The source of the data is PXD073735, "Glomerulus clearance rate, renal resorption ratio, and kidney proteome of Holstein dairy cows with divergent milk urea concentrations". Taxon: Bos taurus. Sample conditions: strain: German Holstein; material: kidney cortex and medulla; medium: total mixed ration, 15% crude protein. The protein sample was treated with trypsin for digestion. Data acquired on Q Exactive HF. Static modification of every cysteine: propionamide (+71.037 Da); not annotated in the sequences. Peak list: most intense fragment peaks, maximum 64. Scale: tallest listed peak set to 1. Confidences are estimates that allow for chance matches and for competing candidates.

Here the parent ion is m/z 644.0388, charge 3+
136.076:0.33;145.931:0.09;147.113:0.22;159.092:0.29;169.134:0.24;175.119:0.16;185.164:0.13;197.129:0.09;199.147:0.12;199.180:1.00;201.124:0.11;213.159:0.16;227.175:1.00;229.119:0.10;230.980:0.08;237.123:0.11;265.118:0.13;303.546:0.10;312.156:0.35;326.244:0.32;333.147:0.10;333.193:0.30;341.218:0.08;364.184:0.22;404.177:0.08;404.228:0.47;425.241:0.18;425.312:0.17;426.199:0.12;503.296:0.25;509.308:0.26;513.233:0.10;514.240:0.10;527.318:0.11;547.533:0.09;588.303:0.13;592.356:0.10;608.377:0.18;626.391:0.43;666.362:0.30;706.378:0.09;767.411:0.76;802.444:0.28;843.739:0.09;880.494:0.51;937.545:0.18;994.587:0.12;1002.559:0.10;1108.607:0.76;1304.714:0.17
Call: LLVVSNPVDILTYVAWK
Chance of being right: 90%
Also possible: LIVVSNPVDILTYVAWK, probability 5%
I/L variants: identical fragment masses.
Chemical formula: C93H148N20O24
Theoretical neutral mass: 1929.0975 Da
Precursor error: -1.5 ppm
Bond coverage: 13 of 16
Precursor neutral mass: 1929.095 Da
Order not fixed by the main ion series: S5-N6, P7-V8
Marked peaks (first sequence): 136.076 [Imm-Y]; 147.113 [y1]; 159.092 [Imm-W]; 169.134 [internal-PV-CO]; 185.164 [internal-LV-CO]; 197.129 [internal-PV]; 199.180 [a2]; 201.124 [internal-DI-CO]; 213.159 [internal-LV]; 227.175 [b2]; 229.119 [internal-DI]; 237.123 [internal-TY-CO]; 265.118 [internal-TY]; 312.156 [internal-PVD]; 326.244 [b3]; 333.193 [y2]; 364.184 [internal-TYV]; 404.228 [y3]; 425.241 [internal-PVDI]; 425.312 [b4]; 426.199 [internal-NPVD]; 503.296 [y4]; 608.377 [b6-H2O]; 626.391 [b6]; 666.362 [y5]; 767.411 [y6]; 880.494 [y7]; 937.545 [b9]; 1108.607 [y9]; 1304.714 [y11]